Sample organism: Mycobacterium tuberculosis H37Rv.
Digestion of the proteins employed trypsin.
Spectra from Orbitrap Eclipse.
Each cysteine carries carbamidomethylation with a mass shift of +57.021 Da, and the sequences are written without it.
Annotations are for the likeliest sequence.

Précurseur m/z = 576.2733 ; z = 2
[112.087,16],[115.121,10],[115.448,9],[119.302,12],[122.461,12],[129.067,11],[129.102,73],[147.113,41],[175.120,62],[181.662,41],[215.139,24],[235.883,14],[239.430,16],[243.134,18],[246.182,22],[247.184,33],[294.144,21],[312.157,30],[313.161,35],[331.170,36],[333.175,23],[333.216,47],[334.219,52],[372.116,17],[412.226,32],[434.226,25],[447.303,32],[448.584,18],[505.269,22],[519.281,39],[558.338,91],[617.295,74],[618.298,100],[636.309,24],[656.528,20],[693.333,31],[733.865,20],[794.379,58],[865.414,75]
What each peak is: 129.10 y1-H2O | 147.11 y1 | 333.18 y3 | 434.23 y4 | 505.27 y5 | 618.30 y6-H2O | 636.31 y6 | 693.33 y7 | 794.38 y8 | 865.41 y9
Match: ASQATGMATADK
Reliability: 0.99
Molecular formula: C45H78N14O19S
Cleavages seen: 8 of 11
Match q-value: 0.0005
Source protein: Trehalose monomycolate exporter MmpL3 (mmpL3, P9WJV5)
Taxon: Mycobacterium tuberculosis
Measured neutral mass: 1150.532 Da